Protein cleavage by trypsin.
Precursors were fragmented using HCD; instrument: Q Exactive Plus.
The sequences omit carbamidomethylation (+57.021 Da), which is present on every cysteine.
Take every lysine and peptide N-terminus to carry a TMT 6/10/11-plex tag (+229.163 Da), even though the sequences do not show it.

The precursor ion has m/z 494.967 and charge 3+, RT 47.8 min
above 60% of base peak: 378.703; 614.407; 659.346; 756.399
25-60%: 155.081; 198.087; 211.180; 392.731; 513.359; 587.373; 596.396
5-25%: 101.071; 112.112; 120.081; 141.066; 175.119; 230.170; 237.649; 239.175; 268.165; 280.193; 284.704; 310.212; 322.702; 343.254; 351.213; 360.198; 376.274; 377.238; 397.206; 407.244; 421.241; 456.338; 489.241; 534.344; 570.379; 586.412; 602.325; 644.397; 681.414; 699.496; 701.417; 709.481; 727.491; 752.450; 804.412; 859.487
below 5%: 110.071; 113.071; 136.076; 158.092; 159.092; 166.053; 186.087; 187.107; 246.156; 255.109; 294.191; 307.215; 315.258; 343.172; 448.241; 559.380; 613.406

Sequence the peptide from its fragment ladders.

Precursor m/z = 494.967, charge = 3+, neutral mass = 1481.879 Da.

In the y series, reading runs from the C-terminus and begins at water plus a proton (19.018):
y1 175.119: +156.101 = R
y2 246.156: +71.037 = A
y3 360.198: +114.042 = N
y4 489.241: +129.043 = E
y5 602.325: +113.084 = L/I
y6 659.346: +57.021 = G
y7 756.399: +97.053 = P
Subtract the last y ion from the whole peptide (MH+): 726.49 = an unassigned stretch

In the b series, reading runs from the N-terminus and begins at a proton (1.007):
b1 343.254: +342.247 = L/I with the terminal +229.16
b2 456.338: +113.084 = L/I
b3 513.359: +57.021 = G
b4 614.407: +101.048 = T
b5 727.491: +113.084 = L/I

The sequence assigned to this spectrum is LLGTIPGLENAR, and its computed mass is 1481.877 Da. Note that the steps do not separate L from I.

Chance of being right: 99%
Fragment ions:
m/z 155.081: int. PG
m/z 158.092: y1-NH3
m/z 175.119: y1
m/z 186.087: int. NA
m/z 230.170: cleaved tag
m/z 246.156: y2
m/z 268.165: int. IPG
m/z 315.258: a1
m/z 343.172: y3-NH3
m/z 343.254: b1
m/z 360.198: y3
m/z 378.703: y7^2
m/z 397.206: int. PGLE
m/z 456.338: b2
m/z 489.241: y4
m/z 513.359: b3
m/z 586.412: a4
m/z 596.396: b4-H2O
m/z 602.325: y5
m/z 614.407: b4
m/z 659.346: y6
m/z 699.496: a5
m/z 709.481: b5-H2O
m/z 727.491: b5
m/z 756.399: y7